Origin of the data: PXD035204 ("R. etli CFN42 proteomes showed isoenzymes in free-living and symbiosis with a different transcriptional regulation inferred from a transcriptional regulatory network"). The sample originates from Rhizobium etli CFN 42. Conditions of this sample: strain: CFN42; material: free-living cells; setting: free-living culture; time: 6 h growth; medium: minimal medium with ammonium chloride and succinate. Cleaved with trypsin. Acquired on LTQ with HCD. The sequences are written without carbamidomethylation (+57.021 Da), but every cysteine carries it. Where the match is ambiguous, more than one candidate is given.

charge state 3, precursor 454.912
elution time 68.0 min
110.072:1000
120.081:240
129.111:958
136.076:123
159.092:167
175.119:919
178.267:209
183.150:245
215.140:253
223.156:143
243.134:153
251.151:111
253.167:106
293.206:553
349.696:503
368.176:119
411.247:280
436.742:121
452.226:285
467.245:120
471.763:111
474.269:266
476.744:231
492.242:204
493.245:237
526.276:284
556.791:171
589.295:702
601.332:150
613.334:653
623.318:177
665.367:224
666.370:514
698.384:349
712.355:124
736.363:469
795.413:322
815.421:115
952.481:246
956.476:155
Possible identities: {"HLRPFWDVHR": 0.99}
Modifications: none
Formula: C64H91N21O13
Theoretical neutral mass: 1361.7105 Da
Backbone bonds with an ion: 7 of 9
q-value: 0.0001
Taxon: Rhizobium etli
Observed mass: 1361.714 Da
Order taken from the database: P4-F5, V8-H9
Peak assignments: 110.07 [Imm-H], 120.08 [Imm-F], 159.09 [Imm-W], 175.12 [y1], 223.16 [a2], 251.15 [b2], 411.25 [y3], 476.74 [b7++], 526.28 [y4], 556.79 [y8++], 613.33 [y9++], 712.36 [y5], 952.48 [b7], 956.48 [y7]